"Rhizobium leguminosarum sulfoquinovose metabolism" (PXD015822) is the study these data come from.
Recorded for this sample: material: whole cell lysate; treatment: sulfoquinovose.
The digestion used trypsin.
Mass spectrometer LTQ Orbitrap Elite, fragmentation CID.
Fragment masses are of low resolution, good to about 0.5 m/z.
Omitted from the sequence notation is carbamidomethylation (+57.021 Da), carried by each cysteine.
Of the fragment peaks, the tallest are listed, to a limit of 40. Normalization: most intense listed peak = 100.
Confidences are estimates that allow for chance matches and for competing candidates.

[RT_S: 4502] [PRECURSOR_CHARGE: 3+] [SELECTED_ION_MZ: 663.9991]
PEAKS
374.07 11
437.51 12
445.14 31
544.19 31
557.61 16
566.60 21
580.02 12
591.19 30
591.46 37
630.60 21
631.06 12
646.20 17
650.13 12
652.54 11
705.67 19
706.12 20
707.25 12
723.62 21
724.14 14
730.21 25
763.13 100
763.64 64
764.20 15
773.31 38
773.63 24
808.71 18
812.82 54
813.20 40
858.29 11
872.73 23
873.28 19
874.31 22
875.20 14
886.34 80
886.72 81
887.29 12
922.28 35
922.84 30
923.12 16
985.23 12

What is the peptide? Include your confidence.
- FHGLTQEGFDQWVAQVK (high)

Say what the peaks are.
y3	374.07
y4	445.14
y5	544.19
b10-H2O(2+)	557.61
b10(2+)	566.60
b11(2+)	630.60
b12(2+)	723.62
y6	730.21
b13(2+)	773.31
b14(2+)	808.71
b7	813.20
y7	858.29
b15(2+)	872.73
b16(2+)	922.84